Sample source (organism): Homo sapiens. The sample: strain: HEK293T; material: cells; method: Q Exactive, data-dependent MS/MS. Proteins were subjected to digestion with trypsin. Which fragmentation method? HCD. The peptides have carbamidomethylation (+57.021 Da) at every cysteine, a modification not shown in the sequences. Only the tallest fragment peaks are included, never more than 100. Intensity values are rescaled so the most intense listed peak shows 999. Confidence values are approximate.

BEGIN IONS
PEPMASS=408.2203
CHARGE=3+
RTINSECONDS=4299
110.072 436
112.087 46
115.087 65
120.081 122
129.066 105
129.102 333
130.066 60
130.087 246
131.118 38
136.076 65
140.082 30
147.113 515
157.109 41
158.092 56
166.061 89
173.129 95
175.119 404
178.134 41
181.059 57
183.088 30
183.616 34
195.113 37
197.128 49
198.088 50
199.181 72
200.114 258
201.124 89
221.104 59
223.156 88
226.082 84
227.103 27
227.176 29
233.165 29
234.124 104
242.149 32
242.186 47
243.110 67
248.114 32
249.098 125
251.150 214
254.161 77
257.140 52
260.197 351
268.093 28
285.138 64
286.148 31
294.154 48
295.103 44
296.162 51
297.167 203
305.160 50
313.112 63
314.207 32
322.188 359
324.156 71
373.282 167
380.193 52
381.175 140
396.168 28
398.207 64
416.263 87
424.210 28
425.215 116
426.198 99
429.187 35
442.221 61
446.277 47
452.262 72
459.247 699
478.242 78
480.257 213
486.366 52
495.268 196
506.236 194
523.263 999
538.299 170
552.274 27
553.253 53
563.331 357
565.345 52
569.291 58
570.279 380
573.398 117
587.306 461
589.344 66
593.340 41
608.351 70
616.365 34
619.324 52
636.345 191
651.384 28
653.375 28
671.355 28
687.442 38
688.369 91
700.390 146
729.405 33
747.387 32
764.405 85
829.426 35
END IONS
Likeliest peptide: (+43.01)-RPPEIQHFR (99%)
Mods: carbamylation on the N-terminus
Formula: C54H83N19O14
Share of listed intensity explained: 49%
Protein match: Histone-lysine N-methyltransferase EHMT2 (EHMT2, Q96KQ7)
Organism: Homo sapiens
Precursor neutral mass: 1221.639 Da
Order not shown by the fragments: none
Fragment annotation: 110.072 [immonium H], 112.087 [immonium R-NH3], 120.081 [immonium F], 140.082 [b2-H2O²⁺], 157.109 [y1-H2O], 158.092 [y1-NH3], 175.119 [y1], 195.113 [PP internal], 200.114 [b1], 227.103 [PE internal], 242.149 [IQ internal], 294.154 [y4²⁺], 297.167 [b2], 305.160 [y2-NH3], 322.188 [y2], 324.156 [PPE internal], 442.221 [y3-NH3], 459.247 [y3], 495.268 [a4], 506.236 [b4-NH3], 523.263 [b4], 569.291 [y4-H2O], 570.279 [y4-NH3], 587.306 [y4], 608.351 [a5], 619.324 [b5-NH3], 636.345 [b5], 700.390 [y5], 764.405 [b6], 829.426 [y6]